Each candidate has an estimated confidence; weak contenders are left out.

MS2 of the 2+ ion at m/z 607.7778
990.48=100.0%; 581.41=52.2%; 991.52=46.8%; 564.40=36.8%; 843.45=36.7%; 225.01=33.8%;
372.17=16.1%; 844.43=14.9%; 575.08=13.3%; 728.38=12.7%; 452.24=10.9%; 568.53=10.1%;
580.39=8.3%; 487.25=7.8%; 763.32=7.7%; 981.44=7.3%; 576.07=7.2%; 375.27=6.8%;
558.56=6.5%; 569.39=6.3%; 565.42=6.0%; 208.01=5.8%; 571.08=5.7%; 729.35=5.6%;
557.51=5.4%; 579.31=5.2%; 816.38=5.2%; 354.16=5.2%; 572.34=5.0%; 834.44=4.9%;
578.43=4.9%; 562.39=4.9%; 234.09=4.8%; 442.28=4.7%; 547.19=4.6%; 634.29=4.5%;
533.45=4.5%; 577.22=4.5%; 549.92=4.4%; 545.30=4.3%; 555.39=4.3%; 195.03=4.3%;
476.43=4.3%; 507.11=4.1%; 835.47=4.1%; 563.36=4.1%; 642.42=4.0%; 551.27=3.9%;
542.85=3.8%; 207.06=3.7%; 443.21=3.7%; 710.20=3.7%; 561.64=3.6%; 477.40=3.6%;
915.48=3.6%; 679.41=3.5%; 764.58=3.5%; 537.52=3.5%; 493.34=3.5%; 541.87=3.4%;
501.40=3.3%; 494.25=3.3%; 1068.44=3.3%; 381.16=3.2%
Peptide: SHFDFEAFSK
Assignment confidence: secure, 99%
Theoretical neutral mass: 1213.5404 Da
Error: +0.5 ppm
Cleavages seen: 9 of 9
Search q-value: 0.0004
Organism: Mesomycoplasma hyopneumoniae
Measured neutral mass: 1213.541 Da
Residues the ladder does not order: none
Ion assignments: y2 +SK 234.09; y3 +F 381.16; y4 +A 452.24; y5 +E 581.41; y6 +F 728.38; y7 +D 843.45; y8 +F 990.48; y9^2 +H 564.40; b2 +SH 225.01; b3 +F 372.17; b4 +D 487.25; b5 +F 634.29; b6 +E 763.32; b7 +A 834.44; b8 +F 981.44; b9 +S 1068.44; b2-18 207.06; b3-18 354.16; b7-18 816.38; y6 isotope 729.35; y7 isotope 844.43; y8 isotope 991.52

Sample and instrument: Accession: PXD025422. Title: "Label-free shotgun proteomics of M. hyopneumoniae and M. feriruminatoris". Species in the dataset: Mesomycoplasma hyopneumoniae 232 and Mycoplasma feriruminatoris. Experimental condition: strain: 232; material: cells; medium: Hayflick medium without glucose with 0.5% sodium pyruvate; time: 48 h growth. Protease for the digest: trypsin. Instrument: LTQ Orbitrap Velos; fragmentation: CID. Low-resolution MS/MS; allow 0.5 m/z on fragment masses.